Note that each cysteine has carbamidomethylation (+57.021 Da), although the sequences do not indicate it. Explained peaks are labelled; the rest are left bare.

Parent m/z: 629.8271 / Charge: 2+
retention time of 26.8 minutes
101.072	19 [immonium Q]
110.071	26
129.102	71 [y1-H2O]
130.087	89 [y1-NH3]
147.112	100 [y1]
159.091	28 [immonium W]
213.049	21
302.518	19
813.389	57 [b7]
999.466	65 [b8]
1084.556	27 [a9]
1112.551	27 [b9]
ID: GEQNRVEWLK (fairly confident)
Mods: none
Elemental formula: C55H87N17O17
Error: -5.5 ppm
Backbone bonds with an ion: 3 of 9
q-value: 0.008
Precursor neutral mass: 1257.640 Da

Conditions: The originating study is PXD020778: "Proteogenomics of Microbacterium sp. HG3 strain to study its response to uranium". The sample analysed here came from Microbacterium sp. Proteolysis was carried out with trypsin. Source instrument: Q Exactive HF.